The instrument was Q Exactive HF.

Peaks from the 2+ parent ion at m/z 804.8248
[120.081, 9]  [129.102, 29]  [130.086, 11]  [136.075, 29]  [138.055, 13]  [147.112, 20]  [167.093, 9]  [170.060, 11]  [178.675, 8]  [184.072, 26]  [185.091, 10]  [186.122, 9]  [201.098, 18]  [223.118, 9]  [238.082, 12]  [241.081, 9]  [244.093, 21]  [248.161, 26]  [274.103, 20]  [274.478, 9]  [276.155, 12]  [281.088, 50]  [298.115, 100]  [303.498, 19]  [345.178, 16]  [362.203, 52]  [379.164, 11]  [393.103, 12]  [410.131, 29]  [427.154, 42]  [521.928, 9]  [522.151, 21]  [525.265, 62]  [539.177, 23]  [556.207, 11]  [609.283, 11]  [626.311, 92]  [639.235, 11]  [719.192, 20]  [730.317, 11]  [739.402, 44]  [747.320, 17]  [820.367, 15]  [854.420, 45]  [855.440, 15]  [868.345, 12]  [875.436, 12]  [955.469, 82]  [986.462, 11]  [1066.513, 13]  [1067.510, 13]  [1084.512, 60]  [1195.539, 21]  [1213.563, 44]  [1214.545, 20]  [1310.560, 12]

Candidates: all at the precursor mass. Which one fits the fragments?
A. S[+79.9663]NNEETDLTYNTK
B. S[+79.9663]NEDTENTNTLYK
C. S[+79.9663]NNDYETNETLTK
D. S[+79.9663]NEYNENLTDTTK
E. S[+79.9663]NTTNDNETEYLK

A
b and y ions matched to peaks: 10 for A, 2 for B, 3 for C, 2 for D and 1 for E.

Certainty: almost certain
Labelled peaks:
ion	m/z
y1-H2O	129.102
y1-NH3	130.086
imm(Y)	136.075
y1	147.112
b2-H3PO4	184.072
internal NE	244.093
y2	248.161
b3-H3PO4	298.115
y3-NH3	345.178
y3	362.203
internal TYN	379.164
b4-H3PO4	427.154
y4	525.265
b5-H3PO4	556.207
y5-NH3	609.283
y5	626.311
y6	739.402
y7	854.420
y8	955.469
y9-H2O	1066.513
y9-H2O M+1	1067.510
y9	1084.512
y10-H2O	1195.539
y10	1213.563
y11-NH3	1310.560